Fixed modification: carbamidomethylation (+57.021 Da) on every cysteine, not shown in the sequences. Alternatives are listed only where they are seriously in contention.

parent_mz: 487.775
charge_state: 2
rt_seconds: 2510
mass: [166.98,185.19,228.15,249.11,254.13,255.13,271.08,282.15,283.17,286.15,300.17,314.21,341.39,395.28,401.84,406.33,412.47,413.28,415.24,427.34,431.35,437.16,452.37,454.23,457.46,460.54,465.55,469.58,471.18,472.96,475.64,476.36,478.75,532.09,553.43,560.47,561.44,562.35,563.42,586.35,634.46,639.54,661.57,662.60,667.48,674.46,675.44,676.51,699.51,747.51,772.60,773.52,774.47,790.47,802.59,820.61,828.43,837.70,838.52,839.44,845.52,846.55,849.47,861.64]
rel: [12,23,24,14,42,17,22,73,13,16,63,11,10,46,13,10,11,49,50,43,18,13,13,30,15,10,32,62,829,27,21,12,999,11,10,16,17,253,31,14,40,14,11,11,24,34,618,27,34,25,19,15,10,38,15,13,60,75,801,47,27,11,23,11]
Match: K(+8)YIFTER(+10), 99%
Mods: a heavy SILAC label on K1 and a heavy SILAC label on R7; Elemental formula: C33[13C]12H69N5[15N]6O12; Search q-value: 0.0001; Source protein: Small ribosomal subunit protein uS2 (rpsB, A6QGF6); Protein's organism: Staphylococcus aureus; Residues the ladder does not order: T5-E6
Peak identities:
478.75  precursor-H2O²⁺
838.52  y6
675.44  y5
562.35  y4
300.17  b2
415.24  y3
413.28  b3
839.44  y6 M+1
395.28  b3-H2O
790.47  b6
563.42  y4 M+1
676.51  y5 M+1
185.19  y1

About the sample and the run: Organism(s): Staphylococcus aureus subsp. aureus str. Newman. Peptides were produced with trypsin as the protease. Fragment ions were generated by CID. Fragment tolerance: 0.5 m/z.